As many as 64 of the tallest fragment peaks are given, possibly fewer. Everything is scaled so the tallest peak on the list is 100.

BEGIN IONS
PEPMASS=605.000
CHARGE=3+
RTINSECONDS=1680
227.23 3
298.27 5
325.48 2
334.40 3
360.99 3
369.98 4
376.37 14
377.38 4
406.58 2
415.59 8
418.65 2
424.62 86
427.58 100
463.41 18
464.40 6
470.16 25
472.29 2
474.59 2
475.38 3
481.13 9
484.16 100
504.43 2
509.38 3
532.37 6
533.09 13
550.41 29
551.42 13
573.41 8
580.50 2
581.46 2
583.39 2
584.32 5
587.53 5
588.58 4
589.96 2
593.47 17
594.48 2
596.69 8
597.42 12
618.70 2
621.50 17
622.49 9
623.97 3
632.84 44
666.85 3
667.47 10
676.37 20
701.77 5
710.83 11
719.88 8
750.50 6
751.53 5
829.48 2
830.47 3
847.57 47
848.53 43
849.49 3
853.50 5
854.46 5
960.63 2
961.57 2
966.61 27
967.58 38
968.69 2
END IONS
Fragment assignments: 484.16 [b8(2+)] | 427.58 [b7(2+)] | 424.62 [y6(2+)] | 847.57 [y6] | 550.41 [y3] | 966.61 [b8] | 463.41 [y2] | 621.50 [y4] | 376.37 [y1] | 551.42 [y3+i] | 667.47 [b5] | 622.49 [y4+i] | 481.13 [y7(2+)] | 750.50 [y5] | 464.40 [y2+i] | 853.50 [b7] | 377.38 [y1+i] | 509.38 [b3] | 334.40 [b5(2+)] | 960.63 [y7] | 580.50 [b4]
Proposed peptide: [+229.1629]-AAHASADLPEASSK[+229.1629]
Estimated probability: 0.99
Molecular formula: C72[13C]8H131N19[15N]2O26 | Explained intensity: 59% | From protein: Protein PRRC2B (PRRC2B, Q5JSZ5) | Species: Homo sapiens | Measured neutral mass: 1811.978 Da | Residues the ladder does not order: A1-H3, A6-D7

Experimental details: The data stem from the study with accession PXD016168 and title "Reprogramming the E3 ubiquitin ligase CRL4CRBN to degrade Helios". This one is from Homo sapiens. Protease for the digest: trypsin. The measurements used Orbitrap Fusion Lumos as the mass spectrometer and CID for fragmentation. MS2 resolution: low (0.5 m/z tolerance).